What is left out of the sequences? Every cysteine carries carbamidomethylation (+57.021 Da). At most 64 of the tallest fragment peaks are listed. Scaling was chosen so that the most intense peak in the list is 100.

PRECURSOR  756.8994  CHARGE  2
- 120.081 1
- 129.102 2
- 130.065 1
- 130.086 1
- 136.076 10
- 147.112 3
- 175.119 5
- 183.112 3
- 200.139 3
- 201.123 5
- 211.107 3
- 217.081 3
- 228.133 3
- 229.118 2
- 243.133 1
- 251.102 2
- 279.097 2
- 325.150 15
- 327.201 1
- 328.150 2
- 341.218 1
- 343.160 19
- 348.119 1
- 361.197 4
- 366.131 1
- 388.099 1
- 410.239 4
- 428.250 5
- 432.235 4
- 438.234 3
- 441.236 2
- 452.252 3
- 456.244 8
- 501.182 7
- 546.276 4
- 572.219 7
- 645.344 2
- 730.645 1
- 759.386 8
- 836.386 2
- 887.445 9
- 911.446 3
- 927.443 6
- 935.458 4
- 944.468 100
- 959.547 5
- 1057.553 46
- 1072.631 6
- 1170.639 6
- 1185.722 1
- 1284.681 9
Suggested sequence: EVNLLGQNVNAWR
ID confidence: 0.99
Modified residues: none
Molecular formula: C66H105N21O20
Monoisotopic mass: 1511.7845 Da
Explained intensity: 77%
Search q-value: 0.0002
Fragment ions: [(175.12, "y1"), (200.14, "int NL-28"), (201.12, "a2"), (211.11, "b2-18"), (228.13, "int NL"), (229.12, "b2"), (325.15, "b3-18"), (327.20, "int VNL"), (341.22, "int NLL"), (343.16, "b3"), (361.20, "y2"), (428.25, "a4"), (432.24, "y3"), (438.23, "b4-18"), (456.24, "b4"), (546.28, "y4"), (645.34, "y5"), (759.39, "y6"), (887.45, "y7"), (927.44, "y8-17"), (944.47, "y8"), (1057.55, "y9"), (1170.64, "y10"), (1284.68, "y11")]

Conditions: The digestion used trypsin. Acquisition was done on Orbitrap Fusion Lumos. Note that fragments of known charge are reported as if singly charged.